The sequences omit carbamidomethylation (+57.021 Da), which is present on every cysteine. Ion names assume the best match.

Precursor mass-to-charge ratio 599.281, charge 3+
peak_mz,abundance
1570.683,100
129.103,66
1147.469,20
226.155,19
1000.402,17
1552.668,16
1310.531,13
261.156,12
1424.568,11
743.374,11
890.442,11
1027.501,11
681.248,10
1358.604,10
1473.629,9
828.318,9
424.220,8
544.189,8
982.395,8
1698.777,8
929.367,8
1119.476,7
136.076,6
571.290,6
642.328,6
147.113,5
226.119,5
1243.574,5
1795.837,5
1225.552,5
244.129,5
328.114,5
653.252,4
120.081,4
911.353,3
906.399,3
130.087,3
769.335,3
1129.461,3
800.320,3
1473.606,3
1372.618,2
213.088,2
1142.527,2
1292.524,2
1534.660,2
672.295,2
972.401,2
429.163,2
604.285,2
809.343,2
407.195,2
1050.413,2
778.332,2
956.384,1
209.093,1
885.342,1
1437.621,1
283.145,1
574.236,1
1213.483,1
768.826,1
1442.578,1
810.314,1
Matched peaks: 147.113 y1, 261.156 y2, 424.220 y3, 571.290 y4, 642.328 y5, 743.374 y6, 890.442 y7, 1027.501 y8, 1142.527 y9, 1243.574 y10, 1358.604 y11, 1473.629 y12, 1570.683 y13, 1698.777 y14, 226.155 b2, 769.335 b7, 906.399 b8, 1225.552 b11, 1372.618 b12, 129.103 y1-H2O, 130.087 y1-NH3, 244.129 y2-NH3, 407.195 y3-NH3, 1552.668 y13-H2O, 1795.837 precursor, 213.088 internal-PD, 328.114 internal-PDD, 429.163 internal-PDDT, 544.189 internal-PDDTD, 681.248 internal-PDDTDH, 120.081 imm(F), 136.076 imm(Y)
Peptide: PKPDDTDHFTAFYNK, almost certain, 99%
Modified residues: none
Elemental formula: C82H114N20O26
Theoretical neutral mass: 1794.8213 Da
Matched intensity: 72%
From protein: Uncharacterized protein LOC113493908 (LOC113493908, A0A7E5VHR1)
Residues: 532-546
Neutral mass: 1794.821 Da
Order taken from the database: none

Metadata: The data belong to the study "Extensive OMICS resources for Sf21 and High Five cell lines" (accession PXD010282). The study covers Spodoptera frugiperda and Trichoplusia ni. Sample details: strain: High Five; material: cells; extract: tryptic peptides, high pH reversed-phase prefractionated; method: MaxQuant Andromeda peak list, HCD FTMS. Proteolysis: trypsin. The peak lists were processed by MaxQuant, which moves fragments of known charge to their 1+ m/z.